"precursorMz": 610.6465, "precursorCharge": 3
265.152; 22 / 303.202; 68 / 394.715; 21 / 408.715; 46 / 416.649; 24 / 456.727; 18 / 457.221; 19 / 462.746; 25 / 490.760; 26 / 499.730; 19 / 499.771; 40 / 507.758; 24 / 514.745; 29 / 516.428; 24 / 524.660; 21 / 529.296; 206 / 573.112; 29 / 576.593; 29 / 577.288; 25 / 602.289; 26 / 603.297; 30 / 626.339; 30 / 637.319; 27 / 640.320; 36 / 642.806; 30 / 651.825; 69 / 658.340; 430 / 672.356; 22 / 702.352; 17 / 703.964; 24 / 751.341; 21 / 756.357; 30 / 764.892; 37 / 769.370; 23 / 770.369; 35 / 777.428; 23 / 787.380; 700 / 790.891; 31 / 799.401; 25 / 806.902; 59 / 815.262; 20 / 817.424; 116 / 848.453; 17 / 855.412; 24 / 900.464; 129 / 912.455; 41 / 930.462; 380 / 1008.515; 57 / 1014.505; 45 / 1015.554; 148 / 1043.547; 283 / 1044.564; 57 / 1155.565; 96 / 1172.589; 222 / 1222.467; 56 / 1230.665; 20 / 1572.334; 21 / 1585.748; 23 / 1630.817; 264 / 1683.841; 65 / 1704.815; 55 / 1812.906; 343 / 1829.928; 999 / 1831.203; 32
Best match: SITHYK[hydroxyisobutyryl]NLEEPEGVK
Reliability: very likely
Modified residues: hydroxyisobutyrylation on K6
Precursor mass error: -1.6 ppm
Bond coverage: 7 of 14
From protein: Pendrin (Slc26a4, Q9R155)
Protein positions: 532-546
Organism: Mus musculus
Fragment annotation: {"265.152": "y5 2+", "303.202": "y3", "408.715": "b6 2+", "456.727": "b7-H2O 2+", "457.221": "b7-NH3 2+", "507.758": "y9 2+", "529.296": "y5", "602.289": "b5", "642.806": "b10-NH3 2+", "658.340": "y6", "769.370": "y7-H2O", "787.380": "y7", "799.401": "b6-NH3", "806.902": "y13-NH3 2+", "900.464": "y8", "912.455": "b7-H2O", "930.462": "b7", "1014.505": "y9", "1015.554": "a8", "1043.547": "b8", "1155.565": "b9-NH3", "1172.589": "b9", "1829.928": "prec"}

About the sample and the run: The biological source of the sample is Mus musculus. The peptides result from digestion with trypsin. Instrument = timsTOF Pro. The software merged each recognised isotope cluster into one peak at charge 1.